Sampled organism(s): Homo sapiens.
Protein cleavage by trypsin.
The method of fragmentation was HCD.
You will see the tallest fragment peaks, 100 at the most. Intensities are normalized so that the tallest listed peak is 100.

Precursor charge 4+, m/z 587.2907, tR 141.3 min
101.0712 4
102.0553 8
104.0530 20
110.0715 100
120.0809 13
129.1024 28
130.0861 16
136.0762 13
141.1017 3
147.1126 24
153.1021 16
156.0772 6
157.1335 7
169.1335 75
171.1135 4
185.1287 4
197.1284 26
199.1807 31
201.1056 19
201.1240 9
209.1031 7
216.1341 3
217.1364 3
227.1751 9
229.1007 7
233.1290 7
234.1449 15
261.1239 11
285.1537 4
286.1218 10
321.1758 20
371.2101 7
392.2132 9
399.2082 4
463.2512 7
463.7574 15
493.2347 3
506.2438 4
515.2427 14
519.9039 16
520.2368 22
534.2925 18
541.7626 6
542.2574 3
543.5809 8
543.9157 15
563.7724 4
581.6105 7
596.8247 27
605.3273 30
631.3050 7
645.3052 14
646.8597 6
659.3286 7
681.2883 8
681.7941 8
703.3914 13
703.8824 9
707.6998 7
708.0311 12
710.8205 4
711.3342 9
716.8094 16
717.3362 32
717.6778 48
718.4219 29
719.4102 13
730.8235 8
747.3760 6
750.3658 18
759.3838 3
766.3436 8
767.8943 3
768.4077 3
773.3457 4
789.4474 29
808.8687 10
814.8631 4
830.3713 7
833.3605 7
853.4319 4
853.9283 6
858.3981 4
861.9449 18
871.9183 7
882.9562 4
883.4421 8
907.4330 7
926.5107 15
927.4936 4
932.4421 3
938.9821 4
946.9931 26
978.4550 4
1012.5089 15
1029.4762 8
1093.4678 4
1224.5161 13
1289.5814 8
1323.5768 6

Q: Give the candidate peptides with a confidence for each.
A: PVMERWETPYMHALAAAASSK
Reliability: 99%

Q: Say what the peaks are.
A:
102.06 imm E
104.05 imm M
110.07 imm H
129.10 y1-H2O
130.09 y1-NH3
136.08 imm Y
147.11 y1
157.13 int. AL-CO
169.13 a2
185.13 int. AL
197.13 b2
209.10 int. HA
216.13 y2-H2O
233.13 int. PY-CO
234.14 y2
261.12 int. PY
285.15 int. AAAA
321.18 y3
392.21 y4
463.25 y5
463.76 y10++
506.24 b8-H2O++
515.24 b8++
519.90 b12+++
520.24 b12+++ iso1
534.29 y6
543.58 b13+++
543.92 b13+++ iso1
563.77 b9++
605.33 y7
645.31 b10++
659.33 y13++
710.82 b11++
717.34 y19+++
718.42 y8
750.37 y20+++
789.45 y9
814.86 b13++
858.40 y16-H2O++
926.51 y10
1029.48 b8
1289.58 b10